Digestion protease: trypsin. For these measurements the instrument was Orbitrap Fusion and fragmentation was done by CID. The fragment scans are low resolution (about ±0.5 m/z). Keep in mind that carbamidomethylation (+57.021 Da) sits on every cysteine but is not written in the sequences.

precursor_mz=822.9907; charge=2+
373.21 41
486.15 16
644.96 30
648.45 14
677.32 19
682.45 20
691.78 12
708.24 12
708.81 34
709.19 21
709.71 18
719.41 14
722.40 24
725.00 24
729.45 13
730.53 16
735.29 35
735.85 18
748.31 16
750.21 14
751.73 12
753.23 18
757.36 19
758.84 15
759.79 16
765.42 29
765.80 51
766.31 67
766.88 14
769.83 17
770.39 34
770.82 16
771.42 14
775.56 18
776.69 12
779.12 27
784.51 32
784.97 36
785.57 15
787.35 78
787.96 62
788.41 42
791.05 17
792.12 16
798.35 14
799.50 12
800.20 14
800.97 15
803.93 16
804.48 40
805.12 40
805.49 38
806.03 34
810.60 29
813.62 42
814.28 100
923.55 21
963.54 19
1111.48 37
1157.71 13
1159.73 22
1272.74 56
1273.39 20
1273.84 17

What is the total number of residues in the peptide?
14 amino acid residues.

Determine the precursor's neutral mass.
1643.967 Da, i.e. (m/z − 1.00728) × 2.

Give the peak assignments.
{"373.21": "y3 +PEK", "682.45": "y6 +PVI", "810.60": "y7 +K", "923.55": "y8 +I", "644.96": "y11++ +EHV", "708.81": "y12++ +K", "765.80": "y13++ +L", "722.40": "b6", "963.54": "b8 +IK", "1272.74": "b11 +PVI", "486.15": "y4 or b4", "1159.73": "y10 or b10", "814.28": "precursor-H2O++"}

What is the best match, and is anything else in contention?
DLKEHVIKPVIPEK
ID confidence: secure, 99%

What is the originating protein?
S-adenosylmethionine synthase 4 (METK4, Q9LUT2), residues 209 to 222 (not unique: other genes encoding it, 2).

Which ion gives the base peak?
The signal at m/z 814.28 is annotated precursor-H2O++: the whole peptide after loss of water.

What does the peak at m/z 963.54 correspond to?
Assignment for m/z 963.54: b8, i.e. the first 8 residues (DLKEHVIK), charge 1+.